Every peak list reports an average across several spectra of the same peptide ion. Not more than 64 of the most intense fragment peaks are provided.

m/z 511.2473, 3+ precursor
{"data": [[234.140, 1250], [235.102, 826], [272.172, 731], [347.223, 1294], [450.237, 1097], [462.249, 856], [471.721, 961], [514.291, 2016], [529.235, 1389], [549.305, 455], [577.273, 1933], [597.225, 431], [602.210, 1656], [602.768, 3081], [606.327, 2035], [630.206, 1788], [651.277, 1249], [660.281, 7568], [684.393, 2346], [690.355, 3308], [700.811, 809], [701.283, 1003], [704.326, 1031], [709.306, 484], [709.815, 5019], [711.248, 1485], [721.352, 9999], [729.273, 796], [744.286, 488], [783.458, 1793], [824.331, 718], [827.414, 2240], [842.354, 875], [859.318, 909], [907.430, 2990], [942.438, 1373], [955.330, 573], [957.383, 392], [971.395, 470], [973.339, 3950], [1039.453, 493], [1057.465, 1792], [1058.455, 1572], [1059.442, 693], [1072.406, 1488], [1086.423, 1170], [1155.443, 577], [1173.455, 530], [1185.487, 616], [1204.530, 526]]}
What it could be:
  IVDFDDHLDDISK - very strong, 99%
Elemental formula: C67H102N16O25 | Calculated monoisotopic mass: 1530.7202 Da | Share of listed intensity explained: 47% | Backbone bonds with an ion: 11 of 12
Peak identities: y11++ 660.281; y12++ 709.815; y6+ 690.355; y10++ 602.768; y7+ 827.414; y5+ 577.273; y9+ 1057.465; y9+ isotope 1058.455; y9++ 529.235; y8+ 942.438; y3+ 347.223; y2+ 234.140; y11-H2O++ 651.277; y8++ 471.721; b7+ 842.354; y4+ 462.249; y12-H2O++ 700.811; y9+ 2nd isotope 1059.442; b10+ 1185.487; y10+ 1204.530; y9-H2O+ 1039.453

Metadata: Sample origin: Zea mays. Fragmentation used: CID.